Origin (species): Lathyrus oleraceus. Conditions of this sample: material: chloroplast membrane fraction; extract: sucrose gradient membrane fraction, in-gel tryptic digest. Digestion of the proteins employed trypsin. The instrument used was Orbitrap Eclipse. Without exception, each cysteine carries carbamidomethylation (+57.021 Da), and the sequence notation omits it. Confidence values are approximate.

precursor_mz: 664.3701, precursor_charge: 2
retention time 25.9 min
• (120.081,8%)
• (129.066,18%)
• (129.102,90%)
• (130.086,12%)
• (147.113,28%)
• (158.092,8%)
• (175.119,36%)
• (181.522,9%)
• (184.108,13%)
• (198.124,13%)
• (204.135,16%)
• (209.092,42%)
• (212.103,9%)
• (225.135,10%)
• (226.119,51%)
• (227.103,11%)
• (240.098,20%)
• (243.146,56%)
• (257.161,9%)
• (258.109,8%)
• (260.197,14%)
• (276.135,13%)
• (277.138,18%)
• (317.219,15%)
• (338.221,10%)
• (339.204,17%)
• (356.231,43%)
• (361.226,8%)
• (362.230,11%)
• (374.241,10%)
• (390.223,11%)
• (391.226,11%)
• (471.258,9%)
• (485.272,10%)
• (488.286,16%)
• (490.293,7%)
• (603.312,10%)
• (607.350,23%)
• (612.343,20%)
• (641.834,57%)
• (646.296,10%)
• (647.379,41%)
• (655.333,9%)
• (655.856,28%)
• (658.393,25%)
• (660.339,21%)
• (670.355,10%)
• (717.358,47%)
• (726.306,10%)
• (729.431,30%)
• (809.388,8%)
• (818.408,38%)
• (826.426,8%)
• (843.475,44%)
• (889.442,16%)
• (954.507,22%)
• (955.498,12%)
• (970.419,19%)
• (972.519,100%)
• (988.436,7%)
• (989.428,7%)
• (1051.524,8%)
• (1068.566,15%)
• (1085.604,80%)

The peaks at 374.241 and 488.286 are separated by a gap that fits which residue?
Measured gap 114.045 versus residue mass 114.043: a match to asparagine (N).

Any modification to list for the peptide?
No modification to report.

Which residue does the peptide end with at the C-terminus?
K (lysine).

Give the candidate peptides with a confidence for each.
#1 NKIENAGLNNLK (secure)

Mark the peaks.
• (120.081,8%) unassigned
• (129.066,18%) internal-AG
• (129.102,90%) y(1)-H2O
• (130.086,12%) y(1)-NH3
• (147.113,28%) y(1)
• (158.092,8%) unassigned
• (175.119,36%) unassigned
• (181.522,9%) unassigned
• (184.108,13%) unassigned
• (198.124,13%) unassigned
• (204.135,16%) unassigned
• (209.092,42%) unassigned
• (212.103,9%) unassigned
• (225.135,10%) b(2)-H2O
• (226.119,51%) b(2)-NH3
• (227.103,11%) unassigned
• (240.098,20%) unassigned
• (243.146,56%) b(2)
• (257.161,9%) unassigned
• (258.109,8%) unassigned
• (260.197,14%) y(2)
• (276.135,13%) unassigned
• (277.138,18%) unassigned
• (317.219,15%) unassigned
• (338.221,10%) b(3)-H2O
• (339.204,17%) b(3)-NH3
• (356.231,43%) b(3)
• (361.226,8%) unassigned
• (362.230,11%) unassigned
• (374.241,10%) y(3)
• (390.223,11%) unassigned
• (391.226,11%) unassigned
• (471.258,9%) y(4)-NH3
• (485.272,10%) b(4)
• (488.286,16%) y(4)
• (490.293,7%) unassigned
• (603.312,10%) unassigned
• (607.350,23%) y(11)^2
• (612.343,20%) unassigned
• (641.834,57%) unassigned
• (646.296,10%) unassigned
• (647.379,41%) unassigned
• (655.333,9%) unassigned
• (655.856,28%) precursor-NH3^2
• (658.393,25%) y(6)
• (660.339,21%) unassigned
• (670.355,10%) b(6)
• (717.358,47%) unassigned
• (726.306,10%) unassigned
• (729.431,30%) y(7)
• (809.388,8%) unassigned
• (818.408,38%) unassigned
• (826.426,8%) unassigned
• (843.475,44%) y(8)
• (889.442,16%) unassigned
• (954.507,22%) b(9)
• (955.498,12%) y(9)-NH3
• (970.419,19%) unassigned
• (972.519,100%) y(9)
• (988.436,7%) unassigned
• (989.428,7%) unassigned
• (1051.524,8%) b(10)-NH3
• (1068.566,15%) y(10)-NH3
• (1085.604,80%) y(10)

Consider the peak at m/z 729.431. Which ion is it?
The peak at m/z 729.431 is the ion y(7), which here means the last 7 residues (AGLNNLK), charge 1+.